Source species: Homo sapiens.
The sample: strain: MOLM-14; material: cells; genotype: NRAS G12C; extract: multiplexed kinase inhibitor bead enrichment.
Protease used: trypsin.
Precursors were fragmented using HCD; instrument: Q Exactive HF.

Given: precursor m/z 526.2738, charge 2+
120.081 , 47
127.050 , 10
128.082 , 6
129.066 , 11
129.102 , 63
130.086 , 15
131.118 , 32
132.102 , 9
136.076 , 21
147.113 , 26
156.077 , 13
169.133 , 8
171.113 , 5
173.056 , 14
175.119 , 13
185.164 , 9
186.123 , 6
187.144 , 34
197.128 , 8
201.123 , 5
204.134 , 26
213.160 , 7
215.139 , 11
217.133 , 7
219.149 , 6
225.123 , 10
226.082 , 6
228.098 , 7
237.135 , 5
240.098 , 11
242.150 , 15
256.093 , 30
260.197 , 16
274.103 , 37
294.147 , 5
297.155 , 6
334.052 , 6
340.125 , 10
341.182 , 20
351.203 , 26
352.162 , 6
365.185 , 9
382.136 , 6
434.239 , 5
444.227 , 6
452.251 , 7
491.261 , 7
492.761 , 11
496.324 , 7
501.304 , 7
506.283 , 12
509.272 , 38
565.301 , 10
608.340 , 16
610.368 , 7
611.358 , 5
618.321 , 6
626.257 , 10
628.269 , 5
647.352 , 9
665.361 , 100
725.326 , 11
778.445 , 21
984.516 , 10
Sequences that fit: {"GDTLGVGTFGK": "99%"}
Monoisotopic mass: 1050.5346 Da
Error: -1.5 ppm
Intensity explained: 58%
Bond coverage: 9 of 10
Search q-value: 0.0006
Measured neutral mass: 1050.533 Da
Termini: one end was not made by the enzyme
Order not shown by the fragments: G1-D2
Fragment assignments: 120.081 immonium F, 129.102 y1-H2O, 130.086 y1-NH3, 147.113 y1, 171.113 int. LG, 173.056 b2, 186.123 y2-H2O, 187.144 int. TL-CO, 197.128 int. TL-H2O, 204.134 y2, 215.139 int. TL, 256.093 b3-H2O, 274.103 b3, 351.203 y3, 434.239 y4-H2O, 452.251 y4, 491.261 y5-H2O, 509.272 y5, 608.340 y6, 647.352 y7-H2O, 665.361 y7, 778.445 y8